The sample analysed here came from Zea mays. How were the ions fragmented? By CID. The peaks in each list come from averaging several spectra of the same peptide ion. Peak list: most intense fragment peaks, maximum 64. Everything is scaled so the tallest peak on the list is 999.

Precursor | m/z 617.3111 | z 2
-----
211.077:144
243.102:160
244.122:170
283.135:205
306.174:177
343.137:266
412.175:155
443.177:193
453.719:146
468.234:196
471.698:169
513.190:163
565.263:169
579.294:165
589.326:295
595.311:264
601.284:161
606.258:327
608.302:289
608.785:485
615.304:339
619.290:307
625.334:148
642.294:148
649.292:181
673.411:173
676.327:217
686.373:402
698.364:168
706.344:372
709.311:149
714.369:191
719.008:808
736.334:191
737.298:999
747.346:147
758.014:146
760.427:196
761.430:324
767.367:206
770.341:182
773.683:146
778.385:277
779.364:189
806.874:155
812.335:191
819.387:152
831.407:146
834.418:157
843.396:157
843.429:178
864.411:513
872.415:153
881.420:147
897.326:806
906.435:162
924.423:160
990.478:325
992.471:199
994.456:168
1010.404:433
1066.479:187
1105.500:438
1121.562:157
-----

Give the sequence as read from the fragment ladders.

Precursor m/z = 617.3111, charge = 2+, neutral mass = 1232.608 Da.

y series from the C-terminal end, starting value H2O + H+ (19.018):
y? 468.234: +449.216 = a gap, not read here
y? 615.304: +147.070 = F
y? 714.369: +99.065 = V
y? 843.429: +129.060 = E
y? 990.478: +147.049 = F
y? 1105.500: +115.022 = possibly D
From the last y ion to the intact peptide (MH+): 128.11 = K

b series, N-terminal residue first, counted from a proton (1.007):
b2 244.122: +243.115 = possibly D + K, or G + W, or R + S (order not shown)
b? 619.290: +375.168 = a gap, not read here
b? 924.423: +305.133 = a gap, not read here
End of the b ladder to MH+ - H2O: 291.18 = a gap, not read here

Given the precursor mass, the b ion at 924.423 and the y ion at 468.234 break bonds that are 158.03 apart: a gap, not read here

Result: K[115.022]FEVF[158.03][291.18], incomplete where a mass is shown.

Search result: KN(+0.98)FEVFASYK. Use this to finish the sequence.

The gap of 115.022 is N(+0.98), calculated 115.027.
The gap of 158.03 is AS, calculated 158.069.
The gap of 291.18 is YK, calculated 291.158.
The peptide's calculated mass is 1232.608 Da.

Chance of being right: 0.99
Peak labels:
468.234,y4
615.304,y5
714.369,y6
843.429,y7
990.478,y8
1105.500,y9
244.122,b2
619.290,b5
924.423,b8
601.284,b5-H2O
819.387,b7-H2O
906.435,b8-H2O
453.719,b8-H2O++
608.302,p-H2O++
608.785,p-NH3++